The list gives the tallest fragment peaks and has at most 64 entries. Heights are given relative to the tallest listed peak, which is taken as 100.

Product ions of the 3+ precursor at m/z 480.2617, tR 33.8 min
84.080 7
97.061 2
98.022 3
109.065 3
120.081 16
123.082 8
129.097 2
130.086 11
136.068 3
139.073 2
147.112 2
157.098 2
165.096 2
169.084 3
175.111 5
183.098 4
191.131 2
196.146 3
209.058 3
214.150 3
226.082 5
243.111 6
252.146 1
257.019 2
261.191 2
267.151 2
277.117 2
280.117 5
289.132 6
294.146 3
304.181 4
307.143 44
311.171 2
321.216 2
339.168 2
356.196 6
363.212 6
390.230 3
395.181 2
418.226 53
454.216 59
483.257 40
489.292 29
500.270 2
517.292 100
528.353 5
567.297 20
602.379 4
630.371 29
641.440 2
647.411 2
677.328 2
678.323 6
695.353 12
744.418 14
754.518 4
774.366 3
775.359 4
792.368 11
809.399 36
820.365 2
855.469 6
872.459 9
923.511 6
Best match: RFNVLNQIFC[Carbamidomethyl]K [almost certain]
Modifications: carbamidomethylation on C10; Formula: C65H103N19O16S; Matched intensity: 75%; Backbone bonds with an ion: 9 of 10; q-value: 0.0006; Organism: Homo sapiens; Measured neutral mass: 1437.763 Da
Assigned peaks: 517.292 = b4 | 454.216 = y3 | 418.226 = b3 | 307.143 = y2 | 809.399 = y6 | 489.292 = a4 | 630.371 = b5 | 567.297 = y4 | 120.081 = immonium F | 744.418 = b6 | 695.353 = y5 | 792.368 = y6-NH3 | 130.086 = y1-NH3 | 872.459 = b7 | 84.080 = immonium K-NH3 | 678.323 = y5-NH3 | 289.132 = y2-H2O | 356.196 = internal LNQ | 243.111 = internal NQ | 304.181 = b2 | 602.379 = a5 | 390.230 = a3 | 147.112 = y1 | 500.270 = b4-NH3

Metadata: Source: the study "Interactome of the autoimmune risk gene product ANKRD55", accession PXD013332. Organism of origin: Homo sapiens. Experimental condition: strain: HEK293; material: cells; genotype: overexpression of FLAG-ANKRD55 isoform 001; extract: total protein extract, FLAG immunoprecipitate; method: nanoLC-MS/MS, LTQ Orbitrap XL, DDA CID. Digestion protease: trypsin. The spectra were recorded with CID fragmentation.